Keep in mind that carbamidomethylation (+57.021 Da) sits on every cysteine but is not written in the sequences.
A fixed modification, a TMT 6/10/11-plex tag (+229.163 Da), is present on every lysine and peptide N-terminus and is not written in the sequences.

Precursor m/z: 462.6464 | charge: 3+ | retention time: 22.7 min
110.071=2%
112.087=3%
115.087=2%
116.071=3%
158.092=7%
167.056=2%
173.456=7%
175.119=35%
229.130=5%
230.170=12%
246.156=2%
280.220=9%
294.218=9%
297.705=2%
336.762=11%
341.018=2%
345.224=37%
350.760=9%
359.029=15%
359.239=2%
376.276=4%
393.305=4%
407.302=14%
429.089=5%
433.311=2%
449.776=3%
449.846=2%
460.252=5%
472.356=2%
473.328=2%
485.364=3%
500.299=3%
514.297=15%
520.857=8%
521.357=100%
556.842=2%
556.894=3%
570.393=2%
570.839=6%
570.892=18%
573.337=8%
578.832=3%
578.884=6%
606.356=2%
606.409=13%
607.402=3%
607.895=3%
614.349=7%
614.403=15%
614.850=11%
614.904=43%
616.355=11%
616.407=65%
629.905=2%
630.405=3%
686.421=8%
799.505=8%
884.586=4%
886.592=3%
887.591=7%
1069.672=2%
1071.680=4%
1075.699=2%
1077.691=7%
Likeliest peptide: KILLDVAR - 0.99
PTMs: only the fixed ones; Formula: C58[13C]8H118N14[15N]2O15; Precursor error: +0.1 ppm; Explained intensity: 47%; Bonds covered: 7 of 7; Taxon: Homo sapiens; Precursor neutral mass: 1384.917 Da; Residues the ladder does not order: none
Fragment ions:
112.087 → immonium R-NH3
158.092 → y1-NH3
175.119 → y1
229.130 → y2-NH3
230.170 → intact tag
246.156 → y2
294.218 → b1²⁺
345.224 → y3
350.760 → b2²⁺
407.302 → b3²⁺
460.252 → y4
521.357 → b5²⁺
570.892 → b6²⁺
573.337 → y5
606.409 → b7²⁺
686.421 → y6
799.505 → y7

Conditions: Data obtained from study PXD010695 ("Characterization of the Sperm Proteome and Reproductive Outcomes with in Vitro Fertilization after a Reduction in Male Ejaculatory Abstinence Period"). organism=Homo sapiens. The protease here was trypsin. MS instrument: Orbitrap Fusion | fragmentation: HCD.